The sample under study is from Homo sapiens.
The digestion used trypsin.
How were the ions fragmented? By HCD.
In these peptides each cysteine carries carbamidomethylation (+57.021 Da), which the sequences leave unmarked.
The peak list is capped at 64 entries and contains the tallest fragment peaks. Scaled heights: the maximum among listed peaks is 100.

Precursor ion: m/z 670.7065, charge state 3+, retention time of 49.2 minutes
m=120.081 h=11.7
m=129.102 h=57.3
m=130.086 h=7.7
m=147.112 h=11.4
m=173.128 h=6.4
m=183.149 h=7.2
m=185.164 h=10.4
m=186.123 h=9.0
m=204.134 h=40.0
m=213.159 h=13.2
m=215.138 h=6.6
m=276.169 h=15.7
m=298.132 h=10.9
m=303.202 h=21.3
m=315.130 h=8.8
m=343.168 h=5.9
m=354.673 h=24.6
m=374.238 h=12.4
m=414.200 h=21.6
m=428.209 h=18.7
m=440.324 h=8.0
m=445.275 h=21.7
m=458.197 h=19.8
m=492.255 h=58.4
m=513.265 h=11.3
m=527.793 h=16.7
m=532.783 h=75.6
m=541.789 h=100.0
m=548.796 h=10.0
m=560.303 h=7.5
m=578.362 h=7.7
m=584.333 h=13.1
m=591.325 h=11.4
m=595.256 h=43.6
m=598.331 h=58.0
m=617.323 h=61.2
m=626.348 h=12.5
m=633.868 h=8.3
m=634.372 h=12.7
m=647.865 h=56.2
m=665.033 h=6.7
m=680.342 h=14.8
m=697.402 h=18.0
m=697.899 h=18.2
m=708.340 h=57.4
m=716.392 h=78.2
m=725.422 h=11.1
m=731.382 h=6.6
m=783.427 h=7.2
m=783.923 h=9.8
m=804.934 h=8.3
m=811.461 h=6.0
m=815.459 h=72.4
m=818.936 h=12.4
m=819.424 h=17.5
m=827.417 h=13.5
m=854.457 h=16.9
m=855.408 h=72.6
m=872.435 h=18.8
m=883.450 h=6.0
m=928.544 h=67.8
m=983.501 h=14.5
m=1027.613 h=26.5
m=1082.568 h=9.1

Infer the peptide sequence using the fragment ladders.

The precursor has m/z 670.7065 and charge 3+, which gives a neutral mass of 2009.098 Da.

Start at 19.018 (water plus a proton) and follow the y series from the C-terminus:
y1 147.112: +128.094 = K
y2 204.134: +57.022 = G
y3 303.202: +99.068 = V
y4 374.238: +71.036 = A
y5 445.275: +71.037 = A
y6 560.303: +115.028 = D
y7 617.323: +57.020 = G
y8 716.392: +99.069 = V
y9 815.459: +99.067 = V
y10 928.544: +113.085 = L/I
y11 1027.613: +99.069 = V
Subtract the last y ion from the whole peptide (MH+): 982.49 = an open gap

b ladder, starting at 1.007 for a proton, read from the N-terminus:
b? 343.168: +342.161 = a gap that fits R + W (order open)
b? 458.197: +115.029 = D
b? 595.256: +137.059 = H
b? 708.340: +113.084 = L/I
b? 855.408: +147.068 = F
b? 983.501: +128.093 = K
b? 1082.568: +99.067 = V

That gives {342.161}DHLFKVLVVGDAAVGK; these steps do not settle the rest. L stands for leucine or isoleucine, which have the same mass.

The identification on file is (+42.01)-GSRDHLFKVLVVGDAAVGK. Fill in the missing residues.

The gap of 342.161 is (+42.01)-GSR, calculated 342.165.
Whole peptide: calculated 2009.106 Da, measured 2009.098.

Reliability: almost certain
Peak annotations: imm(F) (120.08) | y1-H2O (129.10) | y1-NH3 (130.09) | y1 (147.11) | int(VL-CO) (185.16) | y2-H2O (186.12) | y2 (204.13) | int(VL) (213.16) | int(FK) (276.17) | b5++ (298.13) | y3 (303.20) | int(GDAA) (315.13) | b3 (343.17) | b6++ (354.67) | y4 (374.24) | b7++ (428.21) | int(KVLV) (440.32) | y5 (445.28) | b4 (458.20) | b8++ (492.26) | b9-H2O++ (532.78) | b9++ (541.79) | y6 (560.30) | y12++ (578.36) | b5 (595.26) | b10++ (598.33) | y7 (617.32) | b11++ (647.87) | prec-NH3+++ (665.03) | a6 (680.34) | b12++ (697.40) | b12++ M+1 (697.90) | b6 (708.34) | y8 (716.39) | b14++ (783.43) | b14++ M+1 (783.92) | y9 (815.46) | b15++ (818.94) | a7 (827.42) | b16++ (854.46) | b7 (855.41) | y10 (928.54) | b8 (983.50) | y11 (1027.61) | b9 (1082.57)